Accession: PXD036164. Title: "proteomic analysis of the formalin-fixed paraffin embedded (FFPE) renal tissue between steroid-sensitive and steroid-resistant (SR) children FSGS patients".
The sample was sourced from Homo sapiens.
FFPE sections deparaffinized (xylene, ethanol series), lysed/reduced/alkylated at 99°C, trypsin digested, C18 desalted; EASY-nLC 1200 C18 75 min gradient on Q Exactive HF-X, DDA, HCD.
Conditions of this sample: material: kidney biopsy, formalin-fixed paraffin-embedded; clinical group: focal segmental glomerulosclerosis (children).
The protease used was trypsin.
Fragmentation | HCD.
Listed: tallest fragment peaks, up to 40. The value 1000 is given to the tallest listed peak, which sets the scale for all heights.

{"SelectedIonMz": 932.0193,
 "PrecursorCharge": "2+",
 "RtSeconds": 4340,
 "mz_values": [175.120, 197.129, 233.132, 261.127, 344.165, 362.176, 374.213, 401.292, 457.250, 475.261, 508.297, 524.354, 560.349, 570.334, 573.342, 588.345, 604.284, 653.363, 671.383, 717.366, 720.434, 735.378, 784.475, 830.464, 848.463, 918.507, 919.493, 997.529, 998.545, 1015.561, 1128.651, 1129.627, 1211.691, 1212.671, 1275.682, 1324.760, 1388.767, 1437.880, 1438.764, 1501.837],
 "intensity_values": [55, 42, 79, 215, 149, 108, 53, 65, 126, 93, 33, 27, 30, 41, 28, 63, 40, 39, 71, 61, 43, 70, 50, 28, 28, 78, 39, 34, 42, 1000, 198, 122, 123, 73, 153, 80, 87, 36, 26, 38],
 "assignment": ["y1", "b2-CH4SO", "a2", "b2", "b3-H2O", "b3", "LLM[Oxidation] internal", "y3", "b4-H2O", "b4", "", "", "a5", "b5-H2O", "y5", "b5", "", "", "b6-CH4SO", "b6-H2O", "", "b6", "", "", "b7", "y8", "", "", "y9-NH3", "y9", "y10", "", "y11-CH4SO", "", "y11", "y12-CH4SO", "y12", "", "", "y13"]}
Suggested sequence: M[Oxidation]LTLLM[Oxidation]LPPTFGDLLR (confidence 99%)
Calculated mass: 1862.0046 Da | Matched intensity: 84% | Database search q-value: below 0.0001 | Protein: Cocaine esterase (CES2, O00748) | Position in protein: 375-390 | Precursor neutral mass: 1862.024 Da | Residues whose order the peaks leave open: M1-L2, P9-F11, G12-D13